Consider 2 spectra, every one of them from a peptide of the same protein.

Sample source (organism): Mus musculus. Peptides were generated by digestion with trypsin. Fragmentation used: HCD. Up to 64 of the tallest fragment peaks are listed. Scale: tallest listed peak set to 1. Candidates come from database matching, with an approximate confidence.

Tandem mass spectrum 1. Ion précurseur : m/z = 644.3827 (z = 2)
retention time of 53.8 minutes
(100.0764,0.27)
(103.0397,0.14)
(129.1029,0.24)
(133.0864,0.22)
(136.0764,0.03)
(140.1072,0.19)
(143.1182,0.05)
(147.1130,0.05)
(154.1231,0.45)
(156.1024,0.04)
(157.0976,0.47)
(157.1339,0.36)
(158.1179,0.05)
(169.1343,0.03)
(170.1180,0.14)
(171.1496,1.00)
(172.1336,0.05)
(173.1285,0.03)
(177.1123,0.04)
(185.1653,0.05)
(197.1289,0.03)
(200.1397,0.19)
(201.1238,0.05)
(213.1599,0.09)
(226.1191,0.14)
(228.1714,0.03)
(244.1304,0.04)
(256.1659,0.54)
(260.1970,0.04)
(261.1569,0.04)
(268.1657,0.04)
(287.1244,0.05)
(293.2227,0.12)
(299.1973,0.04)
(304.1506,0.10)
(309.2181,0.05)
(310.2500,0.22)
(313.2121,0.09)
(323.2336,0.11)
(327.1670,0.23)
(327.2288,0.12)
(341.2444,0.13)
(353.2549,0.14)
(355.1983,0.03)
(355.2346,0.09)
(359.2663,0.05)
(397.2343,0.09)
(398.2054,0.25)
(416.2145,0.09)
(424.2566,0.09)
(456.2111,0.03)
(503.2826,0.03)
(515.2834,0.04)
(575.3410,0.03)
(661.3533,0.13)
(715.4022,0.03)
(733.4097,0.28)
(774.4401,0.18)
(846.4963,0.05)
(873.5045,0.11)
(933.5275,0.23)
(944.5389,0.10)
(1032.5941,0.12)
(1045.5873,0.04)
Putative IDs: {"(carb)-LVVSLGTTDVLK": "90%"}
Explained peaks:
(100.0764,0.27) <?>
(103.0397,0.14) <?>
(129.1029,0.24) <a1>
(133.0864,0.22) <?>
(136.0764,0.03) <?>
(140.1072,0.19) <?>
(143.1182,0.05) <?>
(147.1130,0.05) <y1>
(154.1231,0.45) <?>
(156.1024,0.04) <?>
(157.0976,0.47) <b1>
(157.1339,0.36) <?>
(158.1179,0.05) <?>
(169.1343,0.03) <?>
(170.1180,0.14) <?>
(171.1496,1.00) <?>
(172.1336,0.05) <?>
(173.1285,0.03) <?>
(177.1123,0.04) <?>
(185.1653,0.05) <?>
(197.1289,0.03) <?>
(200.1397,0.19) <?>
(201.1238,0.05) <?>
(213.1599,0.09) <?>
(226.1191,0.14) <?>
(228.1714,0.03) <a2>
(244.1304,0.04) <?>
(256.1659,0.54) <b2>
(260.1970,0.04) <y2>
(261.1569,0.04) <?>
(268.1657,0.04) <?>
(287.1244,0.05) <?>
(293.2227,0.12) <?>
(299.1973,0.04) <?>
(304.1506,0.10) <?>
(309.2181,0.05) <?>
(310.2500,0.22) <?>
(313.2121,0.09) <?>
(323.2336,0.11) <?>
(327.1670,0.23) <?>
(327.2288,0.12) <?>
(341.2444,0.13) <?>
(353.2549,0.14) <?>
(355.1983,0.03) <?>
(355.2346,0.09) <b3>
(359.2663,0.05) <y3>
(397.2343,0.09) <?>
(398.2054,0.25) <?>
(416.2145,0.09) <?>
(424.2566,0.09) <b4-H2O>
(456.2111,0.03) <?>
(503.2826,0.03) <?>
(515.2834,0.04) <?>
(575.3410,0.03) <y5>
(661.3533,0.13) <?>
(715.4022,0.03) <y7-H2O>
(733.4097,0.28) <y7>
(774.4401,0.18) <?>
(846.4963,0.05) <y8>
(873.5045,0.11) <?>
(933.5275,0.23) <y9>
(944.5389,0.10) <?>
(1032.5941,0.12) <y10>
(1045.5873,0.04) <?>

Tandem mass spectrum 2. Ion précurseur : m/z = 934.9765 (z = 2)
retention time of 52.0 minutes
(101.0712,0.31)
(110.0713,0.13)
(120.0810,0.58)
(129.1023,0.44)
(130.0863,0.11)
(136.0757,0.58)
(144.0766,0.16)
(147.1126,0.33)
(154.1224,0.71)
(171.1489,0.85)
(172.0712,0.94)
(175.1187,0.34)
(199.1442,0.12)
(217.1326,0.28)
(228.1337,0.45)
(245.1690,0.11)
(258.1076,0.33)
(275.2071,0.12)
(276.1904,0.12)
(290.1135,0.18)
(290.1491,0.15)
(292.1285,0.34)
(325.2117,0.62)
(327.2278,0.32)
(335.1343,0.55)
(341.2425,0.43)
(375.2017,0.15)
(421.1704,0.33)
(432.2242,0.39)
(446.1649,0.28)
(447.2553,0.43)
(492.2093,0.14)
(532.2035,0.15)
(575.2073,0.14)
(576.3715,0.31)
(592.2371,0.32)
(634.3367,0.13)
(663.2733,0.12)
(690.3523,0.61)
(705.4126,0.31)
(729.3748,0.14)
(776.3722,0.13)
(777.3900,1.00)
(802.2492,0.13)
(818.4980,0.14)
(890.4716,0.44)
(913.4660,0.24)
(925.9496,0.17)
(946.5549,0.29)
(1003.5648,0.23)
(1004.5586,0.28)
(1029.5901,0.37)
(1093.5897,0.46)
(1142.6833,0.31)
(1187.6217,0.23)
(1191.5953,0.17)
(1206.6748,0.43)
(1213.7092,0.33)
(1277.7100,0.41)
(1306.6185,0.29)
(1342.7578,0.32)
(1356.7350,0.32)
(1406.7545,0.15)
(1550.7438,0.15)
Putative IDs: {"(carb)-QYQEALM(ox)QLESTLKK": "90%"}
Explained peaks:
(101.0712,0.31) <immonium Q>
(110.0713,0.13) <?>
(120.0810,0.58) <?>
(129.1023,0.44) <y1-H2O>
(130.0863,0.11) <y1-NH3>
(136.0757,0.58) <immonium Y>
(144.0766,0.16) <a1>
(147.1126,0.33) <y1>
(154.1224,0.71) <?>
(171.1489,0.85) <?>
(172.0712,0.94) <b1>
(175.1187,0.34) <?>
(199.1442,0.12) <?>
(217.1326,0.28) <?>
(228.1337,0.45) <?>
(245.1690,0.11) <?>
(258.1076,0.33) <?>
(275.2071,0.12) <y2>
(276.1904,0.12) <?>
(290.1135,0.18) <?>
(290.1491,0.15) <?>
(292.1285,0.34) <?>
(325.2117,0.62) <?>
(327.2278,0.32) <?>
(335.1343,0.55) <b2>
(341.2425,0.43) <?>
(375.2017,0.15) <?>
(421.1704,0.33) <YQE internal>
(432.2242,0.39) <?>
(446.1649,0.28) <b3-NH3>
(447.2553,0.43) <?>
(492.2093,0.14) <YQEA internal>
(532.2035,0.15) <?>
(575.2073,0.14) <b4-NH3>
(576.3715,0.31) <y5>
(592.2371,0.32) <b4>
(634.3367,0.13) <?>
(663.2733,0.12) <b5>
(690.3523,0.61) <?>
(705.4126,0.31) <y6>
(729.3748,0.14) <?>
(776.3722,0.13) <?>
(777.3900,1.00) <?>
(802.2492,0.13) <?>
(818.4980,0.14) <y7>
(890.4716,0.44) <?>
(913.4660,0.24) <?>
(925.9496,0.17) <?>
(946.5549,0.29) <y8>
(1003.5648,0.23) <?>
(1004.5586,0.28) <?>
(1029.5901,0.37) <y9-CH4SO>
(1093.5897,0.46) <y9>
(1142.6833,0.31) <y10-CH4SO>
(1187.6217,0.23) <?>
(1191.5953,0.17) <?>
(1206.6748,0.43) <y10>
(1213.7092,0.33) <y11-CH4SO>
(1277.7100,0.41) <y11>
(1306.6185,0.29) <?>
(1342.7578,0.32) <y12-CH4SO>
(1356.7350,0.32) <?>
(1406.7545,0.15) <y12>
(1550.7438,0.15) <?>

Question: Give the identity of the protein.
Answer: Cytochrome P450 20A1 (Cyp20a1, Q8BKE6).

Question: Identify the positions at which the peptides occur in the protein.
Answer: LVVSLGTTDVLK (77-88), QYQEALMQLESTLKK (223-237).

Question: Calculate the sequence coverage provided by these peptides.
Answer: Coverage: 27 of 462 residues, 6%.